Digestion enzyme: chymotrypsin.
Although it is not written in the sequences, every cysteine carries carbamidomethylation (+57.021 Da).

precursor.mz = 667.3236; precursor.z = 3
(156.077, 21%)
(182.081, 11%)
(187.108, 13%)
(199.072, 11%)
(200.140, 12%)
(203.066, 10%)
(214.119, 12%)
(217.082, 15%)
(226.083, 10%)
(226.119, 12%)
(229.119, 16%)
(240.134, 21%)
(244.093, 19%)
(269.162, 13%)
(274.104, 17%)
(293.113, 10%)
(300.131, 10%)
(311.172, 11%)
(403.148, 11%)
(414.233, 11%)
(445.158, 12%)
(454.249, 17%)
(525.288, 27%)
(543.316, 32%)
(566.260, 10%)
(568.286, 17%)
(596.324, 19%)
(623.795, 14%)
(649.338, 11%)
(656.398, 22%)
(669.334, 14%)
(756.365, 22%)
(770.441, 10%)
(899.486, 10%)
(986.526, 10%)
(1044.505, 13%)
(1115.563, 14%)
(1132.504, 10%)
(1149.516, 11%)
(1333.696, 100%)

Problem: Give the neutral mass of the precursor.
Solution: From (m/z − 1.00728) × 3 we get 1998.949 Da.

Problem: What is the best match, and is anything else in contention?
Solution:
1) KEVSVINETDESTGNQIH (99%)

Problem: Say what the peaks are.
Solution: 543.316 (b5), 656.398 (b6), 756.365 (y7), 156.077 (y1), 240.134 (b2-H2O), 568.286 (y5), 1115.563 (b10), 669.334 (y6), 269.162 (y2), 414.233 (int. SVIN), 899.486 (b8), 300.131 (int. GNQ), 770.441 (b7)

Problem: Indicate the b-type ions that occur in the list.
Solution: b5, b6, b7, b8 and b10.